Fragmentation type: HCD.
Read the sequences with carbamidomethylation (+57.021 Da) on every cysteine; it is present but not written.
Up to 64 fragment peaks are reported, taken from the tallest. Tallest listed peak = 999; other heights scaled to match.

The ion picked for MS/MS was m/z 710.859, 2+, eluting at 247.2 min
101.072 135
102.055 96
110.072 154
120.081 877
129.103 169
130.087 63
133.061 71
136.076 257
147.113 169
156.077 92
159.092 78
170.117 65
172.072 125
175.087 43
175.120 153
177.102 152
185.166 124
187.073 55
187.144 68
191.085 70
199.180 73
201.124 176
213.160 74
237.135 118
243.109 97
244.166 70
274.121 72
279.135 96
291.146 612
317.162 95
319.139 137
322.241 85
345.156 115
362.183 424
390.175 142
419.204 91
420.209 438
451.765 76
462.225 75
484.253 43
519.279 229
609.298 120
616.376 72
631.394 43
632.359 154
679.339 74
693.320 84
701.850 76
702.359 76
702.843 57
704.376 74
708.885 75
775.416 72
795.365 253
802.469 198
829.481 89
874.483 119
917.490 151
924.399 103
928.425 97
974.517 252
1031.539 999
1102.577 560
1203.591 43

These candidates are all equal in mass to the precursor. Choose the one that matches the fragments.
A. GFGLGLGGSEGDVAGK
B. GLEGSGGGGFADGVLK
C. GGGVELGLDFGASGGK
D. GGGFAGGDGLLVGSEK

Choice D (GGGFAGGDGLLVGSEK).

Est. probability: 99%
Peak annotations:
102.055 E immonium
120.081 F immonium
129.103 y1-H2O
130.087 y1-NH3
147.113 y1
172.072 b3
185.166 int LV-CO
213.160 int LV
291.146 a4
319.139 b4
362.183 a5
390.175 b5
420.209 y4
519.279 y5
632.359 y6
701.850 p-H2O^2+
802.469 y8
917.490 y9
974.517 y10
1031.539 y11
1102.577 y12